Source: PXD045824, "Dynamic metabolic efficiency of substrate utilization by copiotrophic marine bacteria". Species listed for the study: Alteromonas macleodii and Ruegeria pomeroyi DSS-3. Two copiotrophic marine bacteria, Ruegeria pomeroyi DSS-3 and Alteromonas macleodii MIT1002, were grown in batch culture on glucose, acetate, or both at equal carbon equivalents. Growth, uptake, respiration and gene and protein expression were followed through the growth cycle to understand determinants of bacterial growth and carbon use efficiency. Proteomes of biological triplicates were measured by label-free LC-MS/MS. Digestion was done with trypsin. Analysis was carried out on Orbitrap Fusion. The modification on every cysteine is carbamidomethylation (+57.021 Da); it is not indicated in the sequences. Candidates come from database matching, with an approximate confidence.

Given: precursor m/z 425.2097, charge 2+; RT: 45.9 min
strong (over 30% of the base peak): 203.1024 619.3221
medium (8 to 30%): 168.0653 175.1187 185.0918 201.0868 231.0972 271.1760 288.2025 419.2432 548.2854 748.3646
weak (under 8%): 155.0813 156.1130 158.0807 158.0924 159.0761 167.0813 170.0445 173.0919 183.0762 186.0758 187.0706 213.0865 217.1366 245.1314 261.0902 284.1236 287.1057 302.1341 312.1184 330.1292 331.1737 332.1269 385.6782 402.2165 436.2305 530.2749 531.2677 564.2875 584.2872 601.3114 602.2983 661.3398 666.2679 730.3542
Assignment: TEAEMLR (prob. 99%)
Mods: none
Formula: C34H60N10O13S
Calculated mass: 848.4062 Da
Backbone bonds with an ion: 6 of 6
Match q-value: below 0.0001
From protein: DNA-directed RNA polymerase subunit alpha (rpoA, Q5LW32)
Observed mass: 848.405 Da
Labelled peaks: y1 at 175.1187; y2 at 288.2025; y3 at 419.2432; y4 at 548.2854; y5 at 619.3221; y6 at 748.3646; b2 at 231.0972; b3 at 302.1341; y1-NH3 at 158.0924; y2-NH3 at 271.1760; y3-NH3 at 402.2165; y4-H2O at 530.2749; y5-H2O at 601.3114; y5-NH3 at 602.2983; y6-H2O at 730.3542; b2-H2O at 213.0865; b3-H2O at 284.1236; a2 at 203.1024; int. EA-CO at 173.0919; int. EA-H2O at 183.0762; int. EA at 201.0868; int. ML-CO at 217.1366; int. ML at 245.1314; int. EM at 261.0902; int. EAE-H2O at 312.1184; int. EAE at 330.1292; int. AEM at 332.1269